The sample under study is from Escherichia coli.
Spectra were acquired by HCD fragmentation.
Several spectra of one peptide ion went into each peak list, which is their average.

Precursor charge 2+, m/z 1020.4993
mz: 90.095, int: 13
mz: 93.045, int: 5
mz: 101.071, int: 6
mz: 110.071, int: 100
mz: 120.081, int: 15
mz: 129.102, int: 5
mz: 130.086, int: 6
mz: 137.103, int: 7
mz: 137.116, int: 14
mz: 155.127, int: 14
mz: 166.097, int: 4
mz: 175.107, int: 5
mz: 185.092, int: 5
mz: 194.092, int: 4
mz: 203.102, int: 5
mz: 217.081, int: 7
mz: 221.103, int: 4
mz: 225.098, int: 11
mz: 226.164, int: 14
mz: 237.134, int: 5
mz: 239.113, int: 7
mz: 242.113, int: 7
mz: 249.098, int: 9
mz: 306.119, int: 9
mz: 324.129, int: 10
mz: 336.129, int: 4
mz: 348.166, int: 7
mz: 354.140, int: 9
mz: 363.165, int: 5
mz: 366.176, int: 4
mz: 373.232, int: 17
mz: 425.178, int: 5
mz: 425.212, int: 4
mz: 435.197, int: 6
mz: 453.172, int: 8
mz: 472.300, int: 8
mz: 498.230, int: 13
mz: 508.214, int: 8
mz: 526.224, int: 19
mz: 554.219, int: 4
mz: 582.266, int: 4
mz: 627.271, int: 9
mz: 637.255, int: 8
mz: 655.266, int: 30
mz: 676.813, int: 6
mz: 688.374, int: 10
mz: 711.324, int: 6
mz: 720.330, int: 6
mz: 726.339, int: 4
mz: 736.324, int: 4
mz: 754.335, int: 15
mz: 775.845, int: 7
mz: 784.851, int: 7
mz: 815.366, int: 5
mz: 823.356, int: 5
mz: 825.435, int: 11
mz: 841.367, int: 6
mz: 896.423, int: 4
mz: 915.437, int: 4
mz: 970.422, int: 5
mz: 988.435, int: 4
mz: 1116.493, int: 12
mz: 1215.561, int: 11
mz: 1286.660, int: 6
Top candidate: TTGEHEVSFQVHSEVFAK[+8.0142] (firm)
Formula: C84[13C]6H134N22[15N]2O30; Monoisotopic mass: 2038.9840 Da; Backbone bonds with an ion: 14 of 17; Order not fixed by the main ion series: G3-H5
Fragment ions:
mz: 90.095, int: 13 <unassigned>
mz: 93.045, int: 5 <unassigned>
mz: 101.071, int: 6 <Q immonium>
mz: 110.071, int: 100 <H immonium>
mz: 120.081, int: 15 <F immonium>
mz: 129.102, int: 5 <unassigned>
mz: 130.086, int: 6 <unassigned>
mz: 137.103, int: 7 <unassigned>
mz: 137.116, int: 14 <y1-H2O>
mz: 155.127, int: 14 <y1>
mz: 166.097, int: 4 <unassigned>
mz: 175.107, int: 5 <a2>
mz: 185.092, int: 5 <b2-H2O>
mz: 194.092, int: 4 <unassigned>
mz: 203.102, int: 5 <b2>
mz: 217.081, int: 7 <internal-SE>
mz: 221.103, int: 4 <unassigned>
mz: 225.098, int: 11 <internal-HS>
mz: 226.164, int: 14 <y2>
mz: 237.134, int: 5 <internal-VH>
mz: 239.113, int: 7 <unassigned>
mz: 242.113, int: 7 <b3-H2O>
mz: 249.098, int: 9 <unassigned>
mz: 306.119, int: 9 <internal-GEH-H2O>
mz: 324.129, int: 10 <internal-GEH>
mz: 336.129, int: 4 <internal-HSE-H2O>
mz: 348.166, int: 7 <internal-HEV-H2O>
mz: 354.140, int: 9 <internal-HSE>
mz: 363.165, int: 5 <internal-SFQ>
mz: 366.176, int: 4 <internal-HEV>
mz: 373.232, int: 17 <y3>
mz: 425.178, int: 5 <internal-TGEH>
mz: 425.212, int: 4 <unassigned>
mz: 435.197, int: 6 <unassigned>
mz: 453.172, int: 8 <internal-GEHE>
mz: 472.300, int: 8 <y4>
mz: 498.230, int: 13 <a5>
mz: 508.214, int: 8 <b5-H2O>
mz: 526.224, int: 19 <b5>
mz: 554.219, int: 4 <unassigned>
mz: 582.266, int: 4 <unassigned>
mz: 627.271, int: 9 <a6>
mz: 637.255, int: 8 <b6-H2O>
mz: 655.266, int: 30 <b6>
mz: 676.813, int: 6 <b12++>
mz: 688.374, int: 10 <y6>
mz: 711.324, int: 6 <b13-H2O++>
mz: 720.330, int: 6 <b13++>
mz: 726.339, int: 4 <a7>
mz: 736.324, int: 4 <b7-H2O>
mz: 754.335, int: 15 <b7>
mz: 775.845, int: 7 <b14-H2O++>
mz: 784.851, int: 7 <b14++>
mz: 815.366, int: 5 <unassigned>
mz: 823.356, int: 5 <b8-H2O>
mz: 825.435, int: 11 <y7>
mz: 841.367, int: 6 <b8>
mz: 896.423, int: 4 <unassigned>
mz: 915.437, int: 4 <unassigned>
mz: 970.422, int: 5 <b9-H2O>
mz: 988.435, int: 4 <b9>
mz: 1116.493, int: 12 <b10>
mz: 1215.561, int: 11 <b11>
mz: 1286.660, int: 6 <y11>